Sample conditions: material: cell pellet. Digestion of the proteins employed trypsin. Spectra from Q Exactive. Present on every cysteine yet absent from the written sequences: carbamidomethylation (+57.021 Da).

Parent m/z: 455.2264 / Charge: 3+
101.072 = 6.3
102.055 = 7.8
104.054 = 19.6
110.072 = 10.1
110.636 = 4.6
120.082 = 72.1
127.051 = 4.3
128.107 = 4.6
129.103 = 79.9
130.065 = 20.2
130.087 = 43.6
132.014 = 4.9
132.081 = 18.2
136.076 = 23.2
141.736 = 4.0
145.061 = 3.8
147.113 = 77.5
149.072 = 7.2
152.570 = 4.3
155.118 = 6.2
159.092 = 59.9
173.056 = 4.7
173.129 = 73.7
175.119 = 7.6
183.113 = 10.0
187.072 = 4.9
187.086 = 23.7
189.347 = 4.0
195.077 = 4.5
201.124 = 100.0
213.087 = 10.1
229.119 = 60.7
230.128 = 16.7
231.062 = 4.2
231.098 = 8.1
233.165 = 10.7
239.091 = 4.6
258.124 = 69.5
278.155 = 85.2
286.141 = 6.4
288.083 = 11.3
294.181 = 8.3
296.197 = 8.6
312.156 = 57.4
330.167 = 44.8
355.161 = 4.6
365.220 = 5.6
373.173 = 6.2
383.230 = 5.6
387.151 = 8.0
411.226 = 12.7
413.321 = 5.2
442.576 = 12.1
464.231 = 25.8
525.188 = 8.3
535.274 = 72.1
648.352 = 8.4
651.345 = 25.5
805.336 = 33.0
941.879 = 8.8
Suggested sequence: VETVGDDIAWMK 0.99
Modifications: none | Calculated mass: 1362.6490 Da | Backbone bonds with an ion: 7 of 11 | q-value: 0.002
Peak annotations:
101.072 = 6.3 <unassigned>
102.055 = 7.8 <imm E>
104.054 = 19.6 <imm M>
110.072 = 10.1 <unassigned>
110.636 = 4.6 <unassigned>
120.082 = 72.1 <unassigned>
127.051 = 4.3 <unassigned>
128.107 = 4.6 <unassigned>
129.103 = 79.9 <y1-H2O>
130.065 = 20.2 <unassigned>
130.087 = 43.6 <y1-NH3>
132.014 = 4.9 <unassigned>
132.081 = 18.2 <unassigned>
136.076 = 23.2 <unassigned>
141.736 = 4.0 <unassigned>
145.061 = 3.8 <int GD-CO>
147.113 = 77.5 <y1>
149.072 = 7.2 <unassigned>
152.570 = 4.3 <unassigned>
155.118 = 6.2 <unassigned>
159.092 = 59.9 <imm W>
173.056 = 4.7 <int GD>
173.129 = 73.7 <unassigned>
175.119 = 7.6 <unassigned>
183.113 = 10.0 <unassigned>
187.072 = 4.9 <unassigned>
187.086 = 23.7 <unassigned>
189.347 = 4.0 <unassigned>
195.077 = 4.5 <unassigned>
201.124 = 100.0 <a2>
213.087 = 10.1 <int ET-H2O>
229.119 = 60.7 <b2>
230.128 = 16.7 <int AW-CO>
231.062 = 4.2 <int DD>
231.098 = 8.1 <int ET>
233.165 = 10.7 <unassigned>
239.091 = 4.6 <unassigned>
258.124 = 69.5 <int AW>
278.155 = 85.2 <y2>
286.141 = 6.4 <unassigned>
288.083 = 11.3 <int GDD>
294.181 = 8.3 <unassigned>
296.197 = 8.6 <unassigned>
312.156 = 57.4 <b3-H2O>
330.167 = 44.8 <b3>
355.161 = 4.6 <unassigned>
365.220 = 5.6 <unassigned>
373.173 = 6.2 <int TVGD>
383.230 = 5.6 <unassigned>
387.151 = 8.0 <int VGDD>
411.226 = 12.7 <b4-H2O>
413.321 = 5.2 <unassigned>
442.576 = 12.1 <unassigned>
464.231 = 25.8 <y3>
525.188 = 8.3 <unassigned>
535.274 = 72.1 <y4>
648.352 = 8.4 <y5>
651.345 = 25.5 <unassigned>
805.336 = 33.0 <unassigned>
941.879 = 8.8 <unassigned>